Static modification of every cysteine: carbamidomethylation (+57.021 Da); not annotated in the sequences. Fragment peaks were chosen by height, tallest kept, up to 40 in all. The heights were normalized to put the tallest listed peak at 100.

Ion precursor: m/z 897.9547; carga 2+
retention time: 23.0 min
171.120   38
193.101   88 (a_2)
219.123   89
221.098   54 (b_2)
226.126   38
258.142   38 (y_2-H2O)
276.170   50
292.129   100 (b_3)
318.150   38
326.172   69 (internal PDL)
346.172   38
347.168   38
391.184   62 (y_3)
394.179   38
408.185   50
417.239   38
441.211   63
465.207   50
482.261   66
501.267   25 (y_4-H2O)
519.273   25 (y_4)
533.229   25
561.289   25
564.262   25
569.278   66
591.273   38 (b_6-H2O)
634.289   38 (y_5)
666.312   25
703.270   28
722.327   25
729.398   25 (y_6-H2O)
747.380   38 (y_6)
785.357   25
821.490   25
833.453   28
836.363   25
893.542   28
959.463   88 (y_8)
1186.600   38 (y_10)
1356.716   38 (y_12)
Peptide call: GYAFAVVKPDLDKDEK
P(correct): 99%
Competing matches: none close
Chemical formula: C82H127N19O26; Explained intensity: 44%; Backbone bonds with an ion: 9 of 15; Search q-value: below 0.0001; Protein: Outer membrane protein assembly factor BamA (bamA, O25369); Location: 363-378; Precursor neutral mass: 1793.895 Da

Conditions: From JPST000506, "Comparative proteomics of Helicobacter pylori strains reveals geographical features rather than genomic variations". Experimental condition: organism: Helicobacter pylori. Enzymatic digestion was performed using trypsin.